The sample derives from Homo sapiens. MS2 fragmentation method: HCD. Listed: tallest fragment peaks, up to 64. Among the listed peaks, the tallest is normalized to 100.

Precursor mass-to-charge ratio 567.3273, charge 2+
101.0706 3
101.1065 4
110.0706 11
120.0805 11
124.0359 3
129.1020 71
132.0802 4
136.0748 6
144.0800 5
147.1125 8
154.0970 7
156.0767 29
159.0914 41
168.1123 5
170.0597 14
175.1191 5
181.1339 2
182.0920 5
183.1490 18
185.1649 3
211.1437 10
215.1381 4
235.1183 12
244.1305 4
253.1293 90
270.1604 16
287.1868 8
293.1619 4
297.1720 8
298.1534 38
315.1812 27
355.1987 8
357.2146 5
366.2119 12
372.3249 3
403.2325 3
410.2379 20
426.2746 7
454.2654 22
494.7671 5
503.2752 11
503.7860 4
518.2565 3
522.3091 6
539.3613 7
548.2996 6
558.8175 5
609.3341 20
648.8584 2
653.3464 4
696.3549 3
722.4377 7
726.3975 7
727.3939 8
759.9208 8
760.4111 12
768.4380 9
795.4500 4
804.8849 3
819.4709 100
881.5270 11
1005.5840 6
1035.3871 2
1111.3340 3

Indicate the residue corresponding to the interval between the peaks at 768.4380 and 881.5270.
The residue matching the gap of 113.0890 is leucine or isoleucine (L/I), residue mass 113.0841.

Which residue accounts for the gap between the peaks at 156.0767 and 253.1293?
The interval measures 97.0526 and matches proline (P), residue mass 97.0528.

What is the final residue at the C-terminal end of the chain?
That is histidine (H).

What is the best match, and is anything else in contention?
KWPISGVLPH
How sure: very high

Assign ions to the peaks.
{"156.0767": "y_1", "253.1293": "y_2", "366.2119": "y_3", "609.3341": "y_6", "819.4709": "y_8", "410.2379": "y_8²⁺", "503.2752": "y_9²⁺", "315.1812": "b_2", "768.4380": "b_7", "881.5270": "b_8", "235.1183": "y_2-H2O", "297.1720": "b_2-H2O", "298.1534": "b_2-NH3", "101.1065": "a_1", "287.1868": "a_2", "558.8175": "precursor-NH3²⁺", "183.1490": "internal PI-CO", "211.1437": "internal PI", "244.1305": "internal SGV", "355.1987": "internal PISG", "357.2146": "internal ISGV", "454.2654": "internal PISGV", "110.0706": "immonium H", "159.0914": "immonium W"}

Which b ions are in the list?
b2, b7 and b8.

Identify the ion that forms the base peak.
The peak at m/z 819.4709 comes from y_8, that is, the last 8 residues (PISGVLPH), charge 1+.

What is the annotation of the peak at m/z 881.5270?
What appears at m/z 881.5270 is b_8, namely the first 8 residues (KWPISGVL), charge 1+.

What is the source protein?
GDH/6PGL endoplasmic bifunctional protein (H6PD, O95479), residues 767 to 776.